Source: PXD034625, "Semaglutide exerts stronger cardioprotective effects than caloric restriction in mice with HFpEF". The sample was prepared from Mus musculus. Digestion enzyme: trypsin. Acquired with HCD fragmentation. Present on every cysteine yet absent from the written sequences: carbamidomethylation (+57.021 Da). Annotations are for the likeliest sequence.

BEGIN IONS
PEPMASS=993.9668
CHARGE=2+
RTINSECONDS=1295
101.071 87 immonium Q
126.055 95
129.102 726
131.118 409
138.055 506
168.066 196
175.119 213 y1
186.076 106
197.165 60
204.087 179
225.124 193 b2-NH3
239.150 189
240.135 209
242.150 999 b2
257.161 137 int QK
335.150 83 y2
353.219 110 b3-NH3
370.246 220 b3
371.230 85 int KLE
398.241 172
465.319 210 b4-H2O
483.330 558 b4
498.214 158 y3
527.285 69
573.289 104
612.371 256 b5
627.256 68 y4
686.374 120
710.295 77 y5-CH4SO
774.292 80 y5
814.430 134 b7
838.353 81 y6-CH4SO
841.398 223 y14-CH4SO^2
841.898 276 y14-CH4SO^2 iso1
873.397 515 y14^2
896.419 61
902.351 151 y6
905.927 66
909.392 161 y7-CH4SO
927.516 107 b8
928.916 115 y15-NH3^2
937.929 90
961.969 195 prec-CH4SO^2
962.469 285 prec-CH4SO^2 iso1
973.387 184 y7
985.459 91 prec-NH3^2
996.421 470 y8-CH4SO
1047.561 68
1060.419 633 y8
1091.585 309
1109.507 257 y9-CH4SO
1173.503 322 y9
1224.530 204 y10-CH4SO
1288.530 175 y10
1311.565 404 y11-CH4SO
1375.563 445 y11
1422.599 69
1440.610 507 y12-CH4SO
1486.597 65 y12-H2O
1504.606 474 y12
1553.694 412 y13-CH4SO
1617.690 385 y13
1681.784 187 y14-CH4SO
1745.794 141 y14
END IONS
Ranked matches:
#1 IQKLESDISAQM(ox)EYCR (0.99)
Modifications: oxidation on M12 | Chemical formula: C82H135N23O30S2 | Calculated mass: 1985.9187 Da | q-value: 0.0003 | Protein: Fibrinogen beta chain (Fgb, Q8K0E8) | Order not shown by the fragments: I1-Q2